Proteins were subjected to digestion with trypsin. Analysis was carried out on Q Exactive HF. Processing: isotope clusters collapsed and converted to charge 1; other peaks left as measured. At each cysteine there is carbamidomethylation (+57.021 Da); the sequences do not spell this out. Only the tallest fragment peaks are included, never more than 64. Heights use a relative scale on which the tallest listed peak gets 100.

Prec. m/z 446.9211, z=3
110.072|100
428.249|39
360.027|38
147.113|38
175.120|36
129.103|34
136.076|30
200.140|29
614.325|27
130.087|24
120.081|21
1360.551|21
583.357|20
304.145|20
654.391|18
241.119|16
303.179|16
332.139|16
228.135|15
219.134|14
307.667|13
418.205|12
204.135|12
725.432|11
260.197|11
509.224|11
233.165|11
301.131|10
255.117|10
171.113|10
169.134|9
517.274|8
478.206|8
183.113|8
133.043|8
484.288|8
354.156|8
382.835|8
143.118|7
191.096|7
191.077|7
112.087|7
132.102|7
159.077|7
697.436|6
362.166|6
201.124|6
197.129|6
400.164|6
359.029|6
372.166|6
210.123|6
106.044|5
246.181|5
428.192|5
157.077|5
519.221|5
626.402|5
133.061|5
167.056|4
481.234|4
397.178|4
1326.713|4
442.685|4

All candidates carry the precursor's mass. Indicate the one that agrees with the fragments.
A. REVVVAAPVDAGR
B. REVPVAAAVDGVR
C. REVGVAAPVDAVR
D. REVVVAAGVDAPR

A; REVVVAAPVDAGR.

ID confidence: 0.99
Marked peaks:
112.087 → immonium R-NH3
175.120 → y(1)
303.179 → y(3)
307.667 → y(6)^2
418.205 → y(4)
484.288 → b(4)
517.274 → y(5)
583.357 → b(5)
614.325 → y(6)
626.402 → a(6)
654.391 → b(6)
697.436 → a(7)
725.432 → b(7)